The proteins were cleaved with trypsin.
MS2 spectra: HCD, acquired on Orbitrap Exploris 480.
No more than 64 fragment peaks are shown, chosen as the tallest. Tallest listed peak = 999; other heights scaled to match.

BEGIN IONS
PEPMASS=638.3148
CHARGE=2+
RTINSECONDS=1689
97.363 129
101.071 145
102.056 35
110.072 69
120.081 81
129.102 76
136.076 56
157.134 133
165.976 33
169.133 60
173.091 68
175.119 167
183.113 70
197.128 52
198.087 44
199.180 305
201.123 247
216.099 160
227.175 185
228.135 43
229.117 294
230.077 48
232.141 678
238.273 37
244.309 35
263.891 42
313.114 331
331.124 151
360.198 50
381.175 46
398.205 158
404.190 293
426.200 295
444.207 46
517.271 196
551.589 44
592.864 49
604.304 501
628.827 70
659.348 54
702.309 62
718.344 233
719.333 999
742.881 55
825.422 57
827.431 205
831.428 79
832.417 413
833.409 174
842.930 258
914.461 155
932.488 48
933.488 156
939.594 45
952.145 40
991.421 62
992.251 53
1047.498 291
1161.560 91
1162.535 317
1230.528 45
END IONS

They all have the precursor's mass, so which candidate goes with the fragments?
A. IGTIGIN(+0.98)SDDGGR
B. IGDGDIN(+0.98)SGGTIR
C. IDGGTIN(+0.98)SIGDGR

C.

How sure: almost certain
Peak identities: 175.119 -> y(1)+; 198.087 -> internal-GGT-H2O; 201.123 -> a(2)+; 216.099 -> internal-GGT; 229.117 -> b(2)+; 230.077 -> internal-DGG; 232.141 -> y(2)+; 331.124 -> internal-DGGT; 404.190 -> y(4)+; 426.200 -> b(5)-H2O+; 444.207 -> b(5)+; 517.271 -> y(5)+; 604.304 -> y(6)+; 702.309 -> y(7)-NH3+; 719.333 -> y(7)+; 832.417 -> y(8)+; 1047.498 -> y(11)+; 1162.535 -> y(12)+